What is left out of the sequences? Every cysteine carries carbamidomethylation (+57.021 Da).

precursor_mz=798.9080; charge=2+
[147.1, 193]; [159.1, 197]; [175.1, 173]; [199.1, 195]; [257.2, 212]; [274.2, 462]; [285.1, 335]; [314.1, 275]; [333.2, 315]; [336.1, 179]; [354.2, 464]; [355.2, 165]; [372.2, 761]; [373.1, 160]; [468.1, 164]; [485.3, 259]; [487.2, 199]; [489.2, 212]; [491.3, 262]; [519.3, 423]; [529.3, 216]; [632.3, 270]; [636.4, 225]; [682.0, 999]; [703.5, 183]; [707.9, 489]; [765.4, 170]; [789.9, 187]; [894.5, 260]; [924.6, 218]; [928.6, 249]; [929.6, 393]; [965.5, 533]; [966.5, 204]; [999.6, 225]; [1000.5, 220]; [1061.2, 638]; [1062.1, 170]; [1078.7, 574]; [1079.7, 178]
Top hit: FSHFLAEEFGVSVK, probability 99%
Elemental formula: C76H109N17O21; Error: +1.9 ppm; Share of listed intensity explained: 54%; Observed mass: 1595.801 Da; Residues the ladder does not order: F1-S2, G10-V11, S12-V13
Explained peaks: 147.1 y1, 333.2 y3, 354.2 b3-H2O, 372.2 b3, 373.1 b3+i, 489.2 y5, 491.3 a4, 519.3 b4, 632.3 b5, 636.4 y6, 682.0 y12²⁺, 703.5 b6, 765.4 y7, 789.9 p-H2O²⁺, 894.5 y8, 965.5 y9, 966.5 y9+i, 1078.7 y10, 1079.7 y10+i

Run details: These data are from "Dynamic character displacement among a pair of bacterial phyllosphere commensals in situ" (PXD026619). Species listed for the study: Rhizobium sp. Leaf68 and Sphingomonas sp. Leaf257. The protein sample was treated with trypsin for digestion. Fragmentation: HCD; instrument: Orbitrap Fusion. Low-resolution MS/MS; allow 0.5 m/z on fragment masses.